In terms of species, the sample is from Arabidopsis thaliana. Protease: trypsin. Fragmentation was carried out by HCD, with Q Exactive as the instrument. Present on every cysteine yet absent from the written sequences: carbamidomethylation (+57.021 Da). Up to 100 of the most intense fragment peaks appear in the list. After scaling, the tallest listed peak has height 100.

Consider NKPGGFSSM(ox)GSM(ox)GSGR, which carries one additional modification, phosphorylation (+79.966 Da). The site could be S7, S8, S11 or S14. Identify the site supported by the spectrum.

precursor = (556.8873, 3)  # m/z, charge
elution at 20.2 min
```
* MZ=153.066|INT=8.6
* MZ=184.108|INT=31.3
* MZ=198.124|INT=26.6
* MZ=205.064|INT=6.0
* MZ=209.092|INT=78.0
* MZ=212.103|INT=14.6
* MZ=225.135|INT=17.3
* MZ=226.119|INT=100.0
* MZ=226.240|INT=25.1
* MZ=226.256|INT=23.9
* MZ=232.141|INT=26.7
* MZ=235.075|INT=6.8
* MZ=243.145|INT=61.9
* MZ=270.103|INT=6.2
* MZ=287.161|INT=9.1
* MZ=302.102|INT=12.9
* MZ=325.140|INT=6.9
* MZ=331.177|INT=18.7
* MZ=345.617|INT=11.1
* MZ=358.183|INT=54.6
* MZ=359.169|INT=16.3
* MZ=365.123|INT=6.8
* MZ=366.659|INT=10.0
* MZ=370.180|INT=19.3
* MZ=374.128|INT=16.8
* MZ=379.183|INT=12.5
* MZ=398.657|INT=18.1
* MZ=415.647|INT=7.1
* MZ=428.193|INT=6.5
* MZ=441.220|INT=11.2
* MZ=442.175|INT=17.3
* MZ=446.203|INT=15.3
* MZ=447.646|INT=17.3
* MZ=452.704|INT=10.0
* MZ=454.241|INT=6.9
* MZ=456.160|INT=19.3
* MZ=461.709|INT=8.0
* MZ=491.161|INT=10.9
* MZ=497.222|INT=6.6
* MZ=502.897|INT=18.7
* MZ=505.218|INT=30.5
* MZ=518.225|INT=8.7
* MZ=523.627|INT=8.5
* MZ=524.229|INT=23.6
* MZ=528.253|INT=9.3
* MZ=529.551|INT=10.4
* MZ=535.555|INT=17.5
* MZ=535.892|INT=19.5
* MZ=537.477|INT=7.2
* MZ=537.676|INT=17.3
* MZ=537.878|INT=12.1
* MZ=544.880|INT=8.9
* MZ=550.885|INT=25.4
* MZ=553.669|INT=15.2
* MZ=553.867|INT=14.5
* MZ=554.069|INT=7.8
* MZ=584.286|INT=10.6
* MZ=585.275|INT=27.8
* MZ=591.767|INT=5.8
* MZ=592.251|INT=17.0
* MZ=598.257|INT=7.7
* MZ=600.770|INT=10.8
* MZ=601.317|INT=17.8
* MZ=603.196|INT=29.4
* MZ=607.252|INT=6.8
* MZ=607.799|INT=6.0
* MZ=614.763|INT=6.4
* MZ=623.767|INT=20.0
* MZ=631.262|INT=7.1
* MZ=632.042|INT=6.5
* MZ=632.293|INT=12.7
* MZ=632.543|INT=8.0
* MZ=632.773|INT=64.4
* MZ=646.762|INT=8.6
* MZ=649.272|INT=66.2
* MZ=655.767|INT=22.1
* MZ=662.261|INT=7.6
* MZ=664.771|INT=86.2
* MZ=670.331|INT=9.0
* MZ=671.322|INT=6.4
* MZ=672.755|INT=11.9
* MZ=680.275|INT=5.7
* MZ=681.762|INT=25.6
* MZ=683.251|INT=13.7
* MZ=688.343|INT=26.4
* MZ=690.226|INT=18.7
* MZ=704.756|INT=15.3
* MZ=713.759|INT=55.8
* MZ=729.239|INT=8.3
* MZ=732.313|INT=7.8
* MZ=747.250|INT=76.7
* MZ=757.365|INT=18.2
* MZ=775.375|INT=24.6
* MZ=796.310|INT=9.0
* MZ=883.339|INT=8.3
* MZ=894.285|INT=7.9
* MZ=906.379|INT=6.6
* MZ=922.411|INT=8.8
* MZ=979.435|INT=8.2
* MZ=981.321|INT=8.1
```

The site is S14, that is, NKPGGFSSM(ox)GSM(ox)GS(ph)GR. The evidence from y5^2+ at 302.102, y4 at 456.160 and y5 at 603.196 fits S14 and not S11. The assignment to S14 agrees with y5 at 603.196, y7 at 747.250 and b8 at 775.375, while the assignment to S8 does not. Agreement with y5 at 603.196, b7 at 688.343 and y7 at 747.250 is found for S14 but not for S7.

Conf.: 0.99
Peaks accounted for:
M(ox)G internal: 205.064
PGG internal: 212.103
b2-18: 225.135
b2-17: 226.119
y2: 232.141
SM(ox) internal: 235.075
b2: 243.145
y5-64^2+: 270.103
y5^2+: 302.102
y7-98^2+: 325.140
y6^2+: 345.617
y4-98: 358.183
PGGF internal: 359.169
y7-18^2+: 365.123
y7^2+: 374.128
b8-18^2+: 379.183
y8-98^2+: 398.657
y8-64^2+: 415.647
y9-98^2+: 442.175
PGGFS internal: 446.203
y8^2+: 447.646
b9-18^2+: 452.704
b5: 454.241
y4: 456.160
b9^2+: 461.709
y9^2+: 491.161
y5-98: 505.218
precursor-98^3+: 524.229
precursor-64^3+: 535.555
precursor-64^3+ isotope: 535.892
precursor-18^3+: 550.885
b6-17: 584.286
y6-98: 592.251
y5: 603.196
b12^2+: 607.252
y7-98: 649.272
y14-98^2+: 664.771
b7-18: 670.331
b7-17: 671.322
y14-64^2+: 681.762
y7-64: 683.251
b7: 688.343
y6: 690.226
y14-18^2+: 704.756
y14^2+: 713.759
y7-18: 729.239
y7: 747.250
b8-18: 757.365
b8: 775.375
y8-98: 796.310
y9-98: 883.339
y8: 894.285
b9: 922.411
b10: 979.435
y9: 981.321